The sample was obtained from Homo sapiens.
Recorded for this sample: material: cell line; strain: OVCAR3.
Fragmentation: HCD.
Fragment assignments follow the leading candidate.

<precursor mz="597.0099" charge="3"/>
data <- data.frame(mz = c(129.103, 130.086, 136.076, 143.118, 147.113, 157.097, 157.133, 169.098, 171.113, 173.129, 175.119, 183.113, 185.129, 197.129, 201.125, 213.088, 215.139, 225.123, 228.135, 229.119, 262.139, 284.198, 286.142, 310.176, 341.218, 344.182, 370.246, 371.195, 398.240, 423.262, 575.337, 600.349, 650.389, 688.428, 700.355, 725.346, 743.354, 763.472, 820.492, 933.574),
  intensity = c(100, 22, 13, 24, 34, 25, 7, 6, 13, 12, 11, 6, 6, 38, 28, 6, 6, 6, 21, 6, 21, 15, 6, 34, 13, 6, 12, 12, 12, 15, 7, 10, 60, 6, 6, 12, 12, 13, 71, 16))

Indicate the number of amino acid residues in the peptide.
A total of 18 residues.

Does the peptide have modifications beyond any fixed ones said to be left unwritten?
Modifications to report: none.

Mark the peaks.
y_1 at 147.113 | y_2 at 310.176 | y_3 at 423.262 | y_6 at 650.389 | y_7 at 763.472 | y_8 at 820.492 | y_9 at 933.574 | b_2 at 157.097 | b_8 at 743.354 | y_1-NH3 at 130.086 | b_8-H2O at 725.346 | a_2 at 129.103 | int LG-CO at 143.118 | int LG at 171.113 | int LD-CO at 201.125 | int GLG at 228.135 | int LD at 229.119 | int LLG at 284.198 | int LDG at 286.142 | int LGLG at 341.218 | int TEL at 344.182 | Imm-Y at 136.076

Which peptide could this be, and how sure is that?
GVLDGATELLGLGGLLYK, probability 99%

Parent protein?
Zinc finger MYM-type protein 3 (ZMYM3, Q14202), residues 71 to 88.

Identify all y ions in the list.
y1, y2, y3, y6, y7, y8 and y9.

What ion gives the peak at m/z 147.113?
m/z 147.113: y_1, the last residue (K), charge 1+.

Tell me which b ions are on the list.
b2 and b8.